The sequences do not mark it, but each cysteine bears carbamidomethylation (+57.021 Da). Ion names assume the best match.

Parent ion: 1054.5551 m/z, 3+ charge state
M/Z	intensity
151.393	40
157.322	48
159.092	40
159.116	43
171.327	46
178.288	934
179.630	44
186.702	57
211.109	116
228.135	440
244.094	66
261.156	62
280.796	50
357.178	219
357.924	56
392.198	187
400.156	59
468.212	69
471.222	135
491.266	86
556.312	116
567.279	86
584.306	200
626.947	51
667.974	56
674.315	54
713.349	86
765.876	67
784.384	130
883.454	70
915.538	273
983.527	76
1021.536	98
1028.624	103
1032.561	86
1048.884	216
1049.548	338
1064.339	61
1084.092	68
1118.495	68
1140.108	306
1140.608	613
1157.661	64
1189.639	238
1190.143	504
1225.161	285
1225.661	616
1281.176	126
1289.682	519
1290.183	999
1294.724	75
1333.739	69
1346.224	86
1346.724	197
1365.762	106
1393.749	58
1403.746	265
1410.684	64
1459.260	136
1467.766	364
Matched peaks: 261.156 (y2) | 392.198 (y3) | 491.266 (y4) | 915.538 (y8) | 1028.624 (y9) | 1157.661 (y10) | 1294.724 (y11) | 1365.762 (y12) | 1032.561 (y18++) | 1140.108 (y20++) | 1189.639 (y21++) | 1225.161 (y22++) | 1289.682 (y23++) | 1346.224 (y24++) | 1467.766 (y26++) | 1021.536 (y27+++) | 228.135 (b2) | 357.178 (b3) | 471.222 (b4) | 584.306 (b5) | 713.349 (b6) | 784.384 (b7) | 883.454 (b8) | 1281.176 (y23-NH3++) | 1459.260 (y26-NH3++) | 211.109 (b2-NH3) | 567.279 (b5-NH3) | 556.312 (a5) | 1048.884 (parent-NH3+++) | 244.094 (internal-EN) | 1140.608 (y20++ iso1) | 1190.143 (y21++ iso1) | 1225.661 (y22++ iso1) | 1290.183 (y23++ iso1) | 1346.724 (y24++ iso1)
Plausible peptides:
#1 VQENIEAVNTVLEEIDAHEIPTLLVMNK: 0.99
PTMs: none; Explained intensity: 74%; Bond coverage: 17 of 27; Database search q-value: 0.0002; Protein: GTPase HflX (hflX, P25519); Neutral mass: 3160.643 Da

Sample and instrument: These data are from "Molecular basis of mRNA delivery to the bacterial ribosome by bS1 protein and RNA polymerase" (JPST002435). Organism(s): Escherichia coli. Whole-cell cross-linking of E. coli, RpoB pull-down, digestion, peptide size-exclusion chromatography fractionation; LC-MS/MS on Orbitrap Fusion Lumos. Recorded for this sample: fraction: peptide SEC fraction 7. Digestion protease: trypsin. The mass spectrometer used was Orbitrap Fusion Lumos, with HCD as the fragmentation method.